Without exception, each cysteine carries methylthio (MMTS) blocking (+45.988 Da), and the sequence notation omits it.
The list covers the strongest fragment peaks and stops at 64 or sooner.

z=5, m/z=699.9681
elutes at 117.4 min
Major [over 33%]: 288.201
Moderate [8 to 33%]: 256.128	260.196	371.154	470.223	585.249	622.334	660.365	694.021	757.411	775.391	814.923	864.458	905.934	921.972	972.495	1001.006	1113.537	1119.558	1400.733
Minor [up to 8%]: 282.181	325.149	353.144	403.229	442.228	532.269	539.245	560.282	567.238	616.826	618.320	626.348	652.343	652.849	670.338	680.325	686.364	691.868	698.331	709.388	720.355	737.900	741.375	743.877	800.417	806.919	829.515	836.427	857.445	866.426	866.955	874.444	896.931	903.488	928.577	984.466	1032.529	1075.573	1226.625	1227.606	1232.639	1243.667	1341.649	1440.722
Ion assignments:
| m/z | ion |
|---|---|
| 260.196 | y2 |
| 1243.667 | y12 |
| 622.334 | y12^2 |
| 686.364 | y14^2 |
| 743.877 | y15^2 |
| 800.417 | y16^2 |
| 1075.573 | b10 |
| 652.849 | b13^2 |
| 709.388 | b14^2 |
| 737.900 | b15^2 |
| 1226.625 | y12-NH3 |
| 1400.733 | b14-NH3 |
| 866.955 | b18-NH3^2 |
Best hit: NKTELVHGPVTAGLGSSTFLDGAPASSAAIRN[Deamidated]DIK
Confidence in the match: 0.80
Other candidates: something unlisted (0.20)
Measured neutral mass: 3494.804 Da

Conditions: The specimen is from Saccharomyces cerevisiae. Yeast grown in YPD to mid-log phase and lysed by cryogrinding with NEM. Lysate was native or urea-denatured, then pulled down with OtUBD or control resin and eluted with glycine pH 2.5. Proteins were MMTS-alkylated, trypsin-digested and analysed by LC-MS/MS on a Q Exactive. Proteins were cut into peptides with trypsin. MS instrument: Q Exactive.